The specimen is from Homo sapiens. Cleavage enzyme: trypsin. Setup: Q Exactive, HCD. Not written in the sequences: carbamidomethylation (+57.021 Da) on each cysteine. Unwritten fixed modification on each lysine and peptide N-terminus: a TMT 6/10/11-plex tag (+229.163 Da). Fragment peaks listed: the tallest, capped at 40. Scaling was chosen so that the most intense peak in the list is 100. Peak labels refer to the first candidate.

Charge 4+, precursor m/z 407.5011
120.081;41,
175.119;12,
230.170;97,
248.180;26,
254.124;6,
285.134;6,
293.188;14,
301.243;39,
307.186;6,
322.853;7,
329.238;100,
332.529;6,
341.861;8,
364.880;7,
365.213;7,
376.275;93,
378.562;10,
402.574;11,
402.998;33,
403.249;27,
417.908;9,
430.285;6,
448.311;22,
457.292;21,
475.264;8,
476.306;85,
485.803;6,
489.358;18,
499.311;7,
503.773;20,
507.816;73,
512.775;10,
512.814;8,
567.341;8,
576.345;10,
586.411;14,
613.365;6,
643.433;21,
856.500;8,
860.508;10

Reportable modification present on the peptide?
No, nothing to report.

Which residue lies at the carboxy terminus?
K = lysine.

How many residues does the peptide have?
Its length is 10 residues.

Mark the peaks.
y(1) (376.275), y(2) (489.358), y(3) (586.411), y(4) (643.433), y(6)^2 (457.292), y(7)^2 (507.816), y(8)^2 (576.345), b(1) (329.238), b(2) (476.306), b(3) (613.365), b(3)^2 (307.186), b(9)^3 (417.908), y(8)-H2O^2 (567.341), b(7)-NH3^2 (512.775), a(1) (301.243), a(2) (448.311), p-H2O^4 (402.998), p-NH3^4 (403.249), FH internal (285.134), imm F (120.081), tag ion (230.170)

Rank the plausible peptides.
VFHTNRGPIK
Confidence: secure, 99%

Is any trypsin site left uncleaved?
1 missed: after R6.

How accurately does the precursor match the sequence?
theoretical_mz=407.5016; error=-1.1 ppm.

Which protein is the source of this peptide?
GTP-binding nuclear protein Ran (RAN, P62826), residues 51 to 60.

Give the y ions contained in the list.
y1, y2, y3, y4, y6, y7 and y8.